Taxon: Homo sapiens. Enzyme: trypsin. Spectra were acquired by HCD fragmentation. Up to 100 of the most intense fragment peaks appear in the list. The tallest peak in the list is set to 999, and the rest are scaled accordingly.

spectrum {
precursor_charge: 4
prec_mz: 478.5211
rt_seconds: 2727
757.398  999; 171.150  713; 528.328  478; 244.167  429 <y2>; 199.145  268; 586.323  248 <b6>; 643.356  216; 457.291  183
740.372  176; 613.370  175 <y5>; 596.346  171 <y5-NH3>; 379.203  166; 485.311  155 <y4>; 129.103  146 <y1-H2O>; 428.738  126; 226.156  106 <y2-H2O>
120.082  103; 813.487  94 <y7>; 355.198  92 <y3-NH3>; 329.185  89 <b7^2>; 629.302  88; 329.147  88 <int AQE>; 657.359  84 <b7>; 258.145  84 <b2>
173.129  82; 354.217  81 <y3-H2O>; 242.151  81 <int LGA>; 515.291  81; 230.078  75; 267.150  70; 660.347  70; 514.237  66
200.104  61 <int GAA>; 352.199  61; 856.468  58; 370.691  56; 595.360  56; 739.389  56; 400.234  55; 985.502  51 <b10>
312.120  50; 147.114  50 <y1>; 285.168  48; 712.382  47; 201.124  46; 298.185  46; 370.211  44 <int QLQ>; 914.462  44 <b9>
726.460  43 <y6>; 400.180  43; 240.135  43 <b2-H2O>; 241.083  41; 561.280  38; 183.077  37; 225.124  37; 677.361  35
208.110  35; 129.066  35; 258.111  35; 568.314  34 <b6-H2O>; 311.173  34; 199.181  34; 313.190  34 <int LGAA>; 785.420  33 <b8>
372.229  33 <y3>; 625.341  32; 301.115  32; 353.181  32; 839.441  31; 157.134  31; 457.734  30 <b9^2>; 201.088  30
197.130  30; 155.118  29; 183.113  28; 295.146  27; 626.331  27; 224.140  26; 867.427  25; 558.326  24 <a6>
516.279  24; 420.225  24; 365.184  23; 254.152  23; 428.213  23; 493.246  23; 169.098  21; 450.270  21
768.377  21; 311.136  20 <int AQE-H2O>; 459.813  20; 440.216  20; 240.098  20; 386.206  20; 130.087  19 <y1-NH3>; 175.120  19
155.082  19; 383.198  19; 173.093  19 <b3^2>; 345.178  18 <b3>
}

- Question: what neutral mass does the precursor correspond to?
  Multiplying (m/z − 1.00728) by 4 gives a neutral mass of 1910.055 Da.

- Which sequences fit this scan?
  KESLGAAQEALSIQLQPK - confident

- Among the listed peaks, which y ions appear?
  y1, y2, y3, y4, y5, y6 and y7.

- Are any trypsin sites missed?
  The chain stayed uncut after K1, which makes 1.

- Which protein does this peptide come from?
  Zinc finger protein 232 (ZNF232, Q9UNY5), residues 183 to 200.

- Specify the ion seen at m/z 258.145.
  m/z 258.145 is b2: the first 2 residues (KE), charge 1+.